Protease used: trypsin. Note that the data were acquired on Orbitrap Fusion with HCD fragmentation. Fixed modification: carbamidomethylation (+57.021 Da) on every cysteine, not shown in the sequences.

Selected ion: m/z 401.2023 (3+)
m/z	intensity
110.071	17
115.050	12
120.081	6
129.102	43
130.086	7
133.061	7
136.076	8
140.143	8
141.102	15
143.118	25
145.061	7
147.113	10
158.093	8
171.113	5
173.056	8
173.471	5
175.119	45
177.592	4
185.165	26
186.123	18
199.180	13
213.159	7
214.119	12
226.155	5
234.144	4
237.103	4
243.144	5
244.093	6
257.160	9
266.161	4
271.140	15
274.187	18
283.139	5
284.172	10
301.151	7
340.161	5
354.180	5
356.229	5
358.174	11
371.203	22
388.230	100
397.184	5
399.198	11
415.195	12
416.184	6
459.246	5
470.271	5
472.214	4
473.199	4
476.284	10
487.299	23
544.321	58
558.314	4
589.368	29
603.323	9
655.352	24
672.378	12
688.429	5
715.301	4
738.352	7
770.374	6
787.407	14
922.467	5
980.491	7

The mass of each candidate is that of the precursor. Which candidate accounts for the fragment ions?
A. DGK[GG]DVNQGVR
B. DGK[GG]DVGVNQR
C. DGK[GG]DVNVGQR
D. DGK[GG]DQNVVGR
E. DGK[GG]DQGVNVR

The answer is E, DGK[GG]DQGVNVR. Matching the b and y ions to the spectrum gives 6 for A, 5 for B, 5 for C, 6 for D and 10 for E.

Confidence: very strong, 99%
Peaks accounted for: 145.061: a2, 158.093: y1-NH3, 173.056: b2, 175.119: y1, 186.123: VN-CO internal, 214.119: VN internal, 244.093: DQ internal, 257.160: y2-NH3, 271.140: GVN internal, 274.187: y2, 358.174: K[GG]D internal, 371.203: y3-NH3, 388.230: y3, 397.184: b3-H2O, 399.198: QGVN internal, 415.195: b3, 470.271: y4-NH3, 487.299: y4, 544.321: y5, 655.352: y6-NH3, 672.378: y6, 715.301: b6, 770.374: y7-NH3, 787.407: y7